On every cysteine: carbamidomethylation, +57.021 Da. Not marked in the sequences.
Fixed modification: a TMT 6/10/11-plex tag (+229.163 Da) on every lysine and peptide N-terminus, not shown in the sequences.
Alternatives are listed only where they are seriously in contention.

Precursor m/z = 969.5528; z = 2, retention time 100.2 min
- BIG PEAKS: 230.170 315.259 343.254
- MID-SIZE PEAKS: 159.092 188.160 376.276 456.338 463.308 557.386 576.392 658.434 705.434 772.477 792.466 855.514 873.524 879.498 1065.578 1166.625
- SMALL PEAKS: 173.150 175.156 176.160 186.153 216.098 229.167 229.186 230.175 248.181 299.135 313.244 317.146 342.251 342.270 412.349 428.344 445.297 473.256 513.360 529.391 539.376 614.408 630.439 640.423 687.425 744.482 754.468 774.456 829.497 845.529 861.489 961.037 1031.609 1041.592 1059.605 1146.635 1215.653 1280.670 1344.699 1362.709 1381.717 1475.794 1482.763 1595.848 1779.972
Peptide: ILTTNTWSSELSK
Certainty: 99%
Modifications: only the fixed ones
Chemical formula: C81[13C]8H146N18[15N]2O27
Monoisotopic mass: 1937.0875 Da
Precursor error: +1.8 ppm
Explained intensity: 89%
Backbone bonds with an ion: 12 of 12
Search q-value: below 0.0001
Protein: UDP-glucose 6-dehydrogenase (UGDH, O60701)
Protein positions: 208-220
Taxon: Homo sapiens
Matched peaks: {"immonium W": 159.092, "internal TN": 216.098, "whole tag": 230.170, "internal TTN-H2O": 299.135, "a1": 315.259, "internal TTN": 317.146, "b1": 343.254, "y1": 376.276, "a2": 428.344, "y2-H2O": 445.297, "b2": 456.338, "y2": 463.308, "a3": 529.391, "b3-H2O": 539.376, "b3": 557.386, "y3": 576.392, "a4": 630.439, "b4-H2O": 640.423, "b4": 658.434, "y4-H2O": 687.425, "y4": 705.434, "a5": 744.482, "b5-H2O": 754.468, "b5": 772.477, "y5-H2O": 774.456, "y5": 792.466, "a6": 845.529, "b6-H2O": 855.514, "y6-H2O": 861.489, "b6": 873.524, "y6": 879.498, "precursor-NH3^2+": 961.037, "a7": 1031.609, "b7-H2O": 1041.592, "b7": 1059.605, "y7": 1065.578, "b8": 1146.635, "y8": 1166.625, "b9-H2O": 1215.653, "y9": 1280.670, "b10-H2O": 1344.699, "b10": 1362.709, "y10": 1381.717, "b11": 1475.794, "y11": 1482.763, "y12": 1595.848}

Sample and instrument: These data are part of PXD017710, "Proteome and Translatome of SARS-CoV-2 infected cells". Sample organism: Homo sapiens. Sample conditions: run type: fraction series; material: cells; fraction: 6. Digestion of the proteins employed trypsin. Instrument = Q Exactive HF; fragmentation = HCD.